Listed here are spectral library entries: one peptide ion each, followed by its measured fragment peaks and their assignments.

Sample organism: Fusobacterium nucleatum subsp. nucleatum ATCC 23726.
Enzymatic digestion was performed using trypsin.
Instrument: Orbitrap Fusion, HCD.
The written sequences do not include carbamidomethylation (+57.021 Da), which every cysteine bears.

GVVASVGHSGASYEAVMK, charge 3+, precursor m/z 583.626
143.118	34	?
147.113	58	y1
157.097	83	b2
157.134	13	?
159.113	13	?
167.093	21	?
171.113	33	?
173.092	14	?
173.129	25	?
173.454	23	?
183.113	44	?
185.129	13	?
195.088	36	?
201.124	23	?
211.144	25	?
235.144	13	?
240.135	23	internal VAS-18
254.150	68	?
256.166	49	b3
258.145	16	internal VAS
260.143	12	y2-18
272.161	15	?
278.154	100	y2
282.120	13	internal GHS
286.177	16	?
309.131	13	?
353.194	12	?
374.240	15	?
377.222	23	y3
381.189	17	internal SVGH
385.245	11	?
424.231	15	?
448.259	29	y4
452.226	17	?
511.300	12	?
521.284	16	?
523.731	15	?
568.321	45	?
577.302	12	y5
581.272	15	y11-18^2+
590.278	26	y11^2+
596.279	11	?
618.789	18	y12^2+
634.367	11	?
667.389	51	?
668.323	12	y13^2+
711.839	28	y14^2+
747.354	30	y15^2+
780.474	44	?
827.397	16	y7
860.355	16	?
893.558	13	?
955.456	38	y9
959.423	25	?
964.593	20	?
975.417	16	?
1028.444	12	?
1042.487	74	y10
1046.454	38	?
1117.492	38	?
1145.522	20	?
1179.545	14	y11
1216.559	33	?
1236.568	24	y12
Probability: 99%

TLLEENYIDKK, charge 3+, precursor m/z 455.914
120.081	12	?
129.102	40	y1-18
130.086	15	y1-17
136.076	64	Imm-Y
141.066	7	?
142.123	5	?
143.118	12	?
147.113	26	y1
149.160	3	?
149.170	6	?
149.179	5	?
159.077	9	?
169.134	5	?
173.450	4	?
175.119	5	?
183.113	5	?
187.072	7	?
187.144	100	a2
197.129	9	b2-18
199.181	8	internal LL-28
200.140	5	?
201.124	30	internal ID-28
209.092	3	?
211.145	4	?
215.139	43	b2
223.156	4	?
226.083	3	internal EN-18
226.119	11	?
227.176	4	internal LL
229.119	5	internal ID
231.098	4	?
235.145	6	?
241.082	5	?
243.134	15	internal LE
244.093	6	internal EN
244.130	10	internal DK
248.161	10	?
249.161	10	?
250.119	6	internal NY-28
251.151	7	?
257.198	4	y2-18
262.140	3	?
263.140	8	?
275.208	24	y2
277.119	4	?
278.115	5	internal NY
352.199	11	?
355.126	8	internal EEN-18
357.251	4	?
361.246	8	?
373.136	3	internal EEN
390.236	14	y3
407.157	6	internal ENY
468.293	5	?
490.195	3	?
503.320	10	y4
600.312	7	?
623.378	4	?
666.385	8	y5
682.419	6	?
780.427	6	y6
891.458	3	y7-18
909.471	9	y7
1038.512	6	y8
Probability: 99%